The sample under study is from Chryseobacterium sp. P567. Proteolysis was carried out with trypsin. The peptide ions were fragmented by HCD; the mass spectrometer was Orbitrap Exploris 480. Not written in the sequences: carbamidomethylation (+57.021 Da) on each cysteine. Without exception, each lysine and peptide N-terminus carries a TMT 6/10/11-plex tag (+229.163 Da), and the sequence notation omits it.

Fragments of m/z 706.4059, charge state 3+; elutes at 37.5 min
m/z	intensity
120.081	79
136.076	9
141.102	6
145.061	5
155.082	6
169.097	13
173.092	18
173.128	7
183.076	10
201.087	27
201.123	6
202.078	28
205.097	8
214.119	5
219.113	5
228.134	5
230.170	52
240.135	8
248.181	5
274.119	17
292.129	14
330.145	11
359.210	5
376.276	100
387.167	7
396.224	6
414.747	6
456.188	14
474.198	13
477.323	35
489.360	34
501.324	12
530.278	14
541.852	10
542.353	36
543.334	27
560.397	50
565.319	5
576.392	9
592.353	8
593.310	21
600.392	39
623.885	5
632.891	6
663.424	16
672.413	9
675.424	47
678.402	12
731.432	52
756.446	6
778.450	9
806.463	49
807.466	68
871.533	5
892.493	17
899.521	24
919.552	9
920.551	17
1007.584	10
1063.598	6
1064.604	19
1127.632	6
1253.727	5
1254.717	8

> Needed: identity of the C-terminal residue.
K, that is, lysine.

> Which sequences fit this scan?
* GTLVMPAINVNDSVTK, 99%

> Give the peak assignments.
376.276 y1; 230.170 cleaved tag; 731.432 b5; 600.392 b4; 477.323 y2; 899.521 b7; 892.493 y6; 663.424 y4; 501.324 b3; 576.392 y3; 778.450 y5; 396.224 internal PAIN; 871.533 a7